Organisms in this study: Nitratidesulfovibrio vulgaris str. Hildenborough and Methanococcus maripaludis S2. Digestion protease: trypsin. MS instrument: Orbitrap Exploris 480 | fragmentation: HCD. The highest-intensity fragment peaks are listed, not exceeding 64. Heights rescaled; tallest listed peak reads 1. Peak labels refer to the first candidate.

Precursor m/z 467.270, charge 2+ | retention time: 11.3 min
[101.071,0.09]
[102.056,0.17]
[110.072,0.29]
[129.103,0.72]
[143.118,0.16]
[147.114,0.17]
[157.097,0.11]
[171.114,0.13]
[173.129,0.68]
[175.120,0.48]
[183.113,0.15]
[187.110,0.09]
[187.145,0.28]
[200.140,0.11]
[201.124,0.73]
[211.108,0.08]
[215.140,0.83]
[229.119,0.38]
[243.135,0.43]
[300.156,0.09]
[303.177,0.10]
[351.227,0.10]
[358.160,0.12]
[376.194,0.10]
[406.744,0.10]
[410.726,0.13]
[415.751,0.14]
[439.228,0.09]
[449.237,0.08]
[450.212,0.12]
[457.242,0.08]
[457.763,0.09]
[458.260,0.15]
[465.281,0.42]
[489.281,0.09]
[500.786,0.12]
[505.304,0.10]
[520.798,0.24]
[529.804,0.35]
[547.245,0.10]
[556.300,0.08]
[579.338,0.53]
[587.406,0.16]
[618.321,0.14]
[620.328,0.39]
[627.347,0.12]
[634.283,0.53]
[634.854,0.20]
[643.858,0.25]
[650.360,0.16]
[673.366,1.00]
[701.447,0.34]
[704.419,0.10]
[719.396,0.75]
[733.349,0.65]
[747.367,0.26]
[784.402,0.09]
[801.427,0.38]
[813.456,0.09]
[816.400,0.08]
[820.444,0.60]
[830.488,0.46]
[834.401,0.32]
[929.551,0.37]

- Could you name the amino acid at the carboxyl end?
  That is lysine (K).

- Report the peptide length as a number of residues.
  8 residues long.

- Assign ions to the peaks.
  147.114 [y1]; 505.304 [y4]; 620.328 [y5]; 719.396 [y6]; 820.444 [y7]; 410.726 [y7(2+)]; 215.140 [b2]; 129.103 [y1-H2O]; 187.145 [a2]; 458.260 [precursor-H2O(2+)]; 102.056 [imm(E)]

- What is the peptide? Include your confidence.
  * LTVDETKK	0.99

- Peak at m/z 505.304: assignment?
  That peak, m/z 505.304, is y4: the last 4 residues (ETKK), charge 1+.